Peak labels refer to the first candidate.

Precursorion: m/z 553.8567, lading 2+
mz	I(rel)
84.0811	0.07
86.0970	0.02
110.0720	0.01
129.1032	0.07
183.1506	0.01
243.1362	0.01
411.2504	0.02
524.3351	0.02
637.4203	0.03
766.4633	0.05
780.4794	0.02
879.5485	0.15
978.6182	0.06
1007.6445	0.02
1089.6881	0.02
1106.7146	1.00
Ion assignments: 411.25: y3 +HRV | 524.34: y4 +L | 637.42: y5 +I | 766.46: y6 +E | 879.55: y7 +L | 978.62: y8 +V | 1106.71: precursor | 84.08: immonium K-NH3 | 86.10: immonium L/I | 110.07: immonium H
Match: KVLEILHRV (prob. 0.99)
Calculated monoisotopic mass: 1105.6972 Da
Intensity explained: 90%
Cleavages seen: 6 of 8
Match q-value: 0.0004
Species: Homo sapiens
Measured neutral mass: 1105.699 Da

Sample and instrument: This sample is of Homo sapiens origin. Conditions of this sample: run type: fraction series; strain: SK-N-MC expressing HLA-A*02:01; material: cells; health: Ewing sarcoma; treatment: untreated; extract: HLA class I peptides (bb7.2 immunoprecipitation); fraction: 2. Note that the peptides were measured with no protease digestion. The instrument was Orbitrap Fusion.